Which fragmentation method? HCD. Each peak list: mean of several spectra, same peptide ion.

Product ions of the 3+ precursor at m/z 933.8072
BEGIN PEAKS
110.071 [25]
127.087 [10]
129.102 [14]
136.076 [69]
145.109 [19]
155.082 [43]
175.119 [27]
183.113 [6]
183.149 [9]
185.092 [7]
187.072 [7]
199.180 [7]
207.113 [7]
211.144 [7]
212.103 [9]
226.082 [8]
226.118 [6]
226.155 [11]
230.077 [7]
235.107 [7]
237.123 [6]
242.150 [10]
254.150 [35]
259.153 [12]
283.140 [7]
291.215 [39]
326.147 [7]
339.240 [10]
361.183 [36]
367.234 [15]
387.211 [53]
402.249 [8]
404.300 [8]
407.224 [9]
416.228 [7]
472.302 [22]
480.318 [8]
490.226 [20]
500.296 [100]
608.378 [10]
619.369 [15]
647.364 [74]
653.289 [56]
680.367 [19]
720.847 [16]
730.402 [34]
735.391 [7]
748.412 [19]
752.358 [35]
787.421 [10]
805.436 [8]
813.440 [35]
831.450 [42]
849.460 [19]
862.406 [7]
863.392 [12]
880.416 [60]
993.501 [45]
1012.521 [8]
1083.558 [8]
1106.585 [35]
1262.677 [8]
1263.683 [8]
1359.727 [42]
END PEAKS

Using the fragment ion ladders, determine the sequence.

The precursor at m/z 933.8072, charge 3+, has a neutral mass of 2798.400 Da.

y-ion ladder, read starting at the C-terminus, from H2O plus a proton (19.018):
y1 175.119: +156.101 = R
y? 361.183: +186.064 = maybe W, or A + D, or E + G; order not shown
y? 490.226: +129.043 = E
y? 653.289: +163.063 = Y
y? 752.358: +99.069 = V
y? 880.416: +128.058 = Q
y? 993.501: +113.085 = L/I
y? 1106.585: +113.084 = L/I
y? 1262.677: +156.092 = maybe R, or G + V; order not shown
y? 1359.727: +97.050 = P
From the final y ion to the whole peptide (MH+): 1439.68 = a gap, left open

We read the b series from the N-terminus, starting from a proton (1.007):
b1 259.153: +258.146 = N with the terminal +144.10
b2 387.211: +128.058 = Q
b3 500.296: +113.085 = L/I
b4 647.364: +147.068 = F
b5 748.412: +101.048 = T
b6 849.460: +101.048 = T
b7 1012.521: +163.061 = Y
b8 1083.558: +71.037 = A

Given the precursor mass, the b ion at 1083.558 and the y ion at 1359.727 break bonds that are 357.13 apart: a gap, left open

Putting the steps together: (itraq4)-NQLFTTYA(357.13 Da)P(156.092 Da)LLQVYE(186.064 Da)R. This is not a full sequence. L = Leu or Ile.

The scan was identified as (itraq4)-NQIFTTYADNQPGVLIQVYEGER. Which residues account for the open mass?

357.13 = DNQ (calculated 357.128)
156.092 = GV (calculated 156.090)
186.064 = GE (calculated 186.064)
The peptide's calculated mass is 2798.400 Da.

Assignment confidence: 99%
Assigned peaks: 500.296 b3, 647.364 b4, 136.076 immonium Y, 880.416 y7, 653.289 y5, 387.211 b2, 993.501 y8, 155.082 PG internal, 831.450 b6-H2O, 1359.727 y12, 361.183 y3, 254.150 PGV internal, 752.358 y6, 1106.585 y9, 730.402 b5-H2O, 175.119 y1, 472.302 a3, 490.226 y4, 680.367 y12++, 748.412 b5, 849.460 b6, 145.109 tag ion, 367.234 PGVL internal, 619.369 a4, 259.153 b1, 863.392 y7-NH3, 608.378 PGVLIQ internal, 127.087 PG-CO internal, 242.150 QI internal, 1083.558 b8, 1263.683 y11 isotope, 480.318 PGVLI internal, 1262.677 y11, 1012.521 b7, 862.406 y7-H2O, 230.077 DN internal, 283.140 QPG internal, 235.107 YA internal, 735.391 y13-H2O++, 207.113 YA-CO internal, 187.072 AD internal, 226.118 QP internal